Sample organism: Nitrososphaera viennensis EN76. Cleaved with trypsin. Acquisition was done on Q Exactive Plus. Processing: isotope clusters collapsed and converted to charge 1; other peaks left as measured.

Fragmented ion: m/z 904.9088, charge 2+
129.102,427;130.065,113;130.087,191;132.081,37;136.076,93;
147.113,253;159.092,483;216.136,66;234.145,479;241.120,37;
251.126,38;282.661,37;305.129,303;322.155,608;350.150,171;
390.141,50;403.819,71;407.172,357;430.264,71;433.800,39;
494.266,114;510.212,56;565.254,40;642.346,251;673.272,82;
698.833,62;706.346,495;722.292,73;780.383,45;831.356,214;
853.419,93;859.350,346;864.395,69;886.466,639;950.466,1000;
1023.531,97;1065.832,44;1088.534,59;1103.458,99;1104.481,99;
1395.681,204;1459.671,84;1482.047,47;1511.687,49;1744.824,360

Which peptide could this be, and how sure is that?
WYGWEHPFPDM(ox)LSK
Match confidence: 0.99

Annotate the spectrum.
y1+ +K = 147.11; y2+ +S = 234.15; y4+ +M(ox)L = 494.27; y6+ +PD = 706.35; y7+ +F = 853.42; y8+ +P = 950.47; y12+ = 1459.67; b2+ +WY = 350.15; b3+ +G = 407.17; b5+ +WE = 722.29; b6+ +H = 859.35; y1-H2O+ = 129.10; y1-NH3+ = 130.09; y2-H2O+ = 216.14; y4-CH4SO+ = 430.26; y6-CH4SO+ = 642.35; y8-CH4SO+ = 886.47; y9-CH4SO+ = 1023.53; a2+ = 322.16; a6+ = 831.36; internal GWEH = 510.21; immonium Y = 136.08; immonium W = 159.09